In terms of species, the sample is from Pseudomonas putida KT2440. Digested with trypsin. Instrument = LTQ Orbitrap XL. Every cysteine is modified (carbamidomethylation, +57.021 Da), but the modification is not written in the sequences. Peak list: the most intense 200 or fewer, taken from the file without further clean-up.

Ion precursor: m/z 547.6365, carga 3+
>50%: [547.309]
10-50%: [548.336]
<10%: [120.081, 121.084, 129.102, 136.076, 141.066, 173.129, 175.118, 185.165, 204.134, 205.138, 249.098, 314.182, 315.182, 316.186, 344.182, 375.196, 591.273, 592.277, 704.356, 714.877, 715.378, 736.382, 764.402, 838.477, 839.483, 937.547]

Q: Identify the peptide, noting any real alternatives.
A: LVSRPVGEVLSEAER - 0.99

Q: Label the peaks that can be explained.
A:
- 175.12: y1
- 375.20: y3
- 591.27: y5
- 704.36: y6
- 714.88: y13^2
- 764.40: y14^2
- 838.48: b8
- 937.55: b9
- 185.17: a2
- 592.28: y5 M+1
- 715.38: y13^2 M+1
- 839.48: b8 M+1

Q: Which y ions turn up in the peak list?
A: y1, y3, y5, y6, y13 and y14.

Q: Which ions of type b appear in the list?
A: b8 and b9.